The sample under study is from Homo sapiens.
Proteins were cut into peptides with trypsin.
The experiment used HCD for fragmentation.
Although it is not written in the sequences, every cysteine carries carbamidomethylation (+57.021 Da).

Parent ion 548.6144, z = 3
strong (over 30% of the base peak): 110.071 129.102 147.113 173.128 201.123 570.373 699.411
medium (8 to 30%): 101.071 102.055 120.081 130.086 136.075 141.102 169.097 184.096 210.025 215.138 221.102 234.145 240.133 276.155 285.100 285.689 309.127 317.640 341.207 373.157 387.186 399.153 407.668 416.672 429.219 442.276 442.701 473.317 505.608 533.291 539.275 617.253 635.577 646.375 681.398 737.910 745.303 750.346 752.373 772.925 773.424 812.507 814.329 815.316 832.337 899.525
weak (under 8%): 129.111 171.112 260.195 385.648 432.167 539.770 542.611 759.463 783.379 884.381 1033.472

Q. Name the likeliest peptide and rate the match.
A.
  M(ox)HFANQSIEPLGRK	0.99

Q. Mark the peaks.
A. 101.071 [immonium Q], 102.055 [immonium E], 110.071 [immonium H], 120.081 [immonium F], 129.102 [y1-H2O], 130.086 [y1-NH3], 147.113 [y1], 171.112 [internal LG], 173.128 [internal SI-CO], 201.123 [internal SI], 221.102 [b2-CH4SO], 285.100 [b2], 285.689 [y5 2+], 309.127 [b5 2+], 341.207 [y6-H2O 2+], 373.157 [b6 2+], 407.668 [b7-H2O 2+], 416.672 [b7 2+], 432.167 [b3], 473.317 [y4], 542.611 [precursor-H2O 3+], 570.373 [y5], 617.253 [b5], 681.398 [y6-H2O], 699.411 [y6], 745.303 [b6], 814.329 [b7-H2O], 815.316 [b7-NH3], 832.337 [b7], 899.525 [y8]

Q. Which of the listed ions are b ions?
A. b2, b3, b5, b6 and b7.

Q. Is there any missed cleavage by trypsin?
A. Missed cleavage count: 1; located after R13.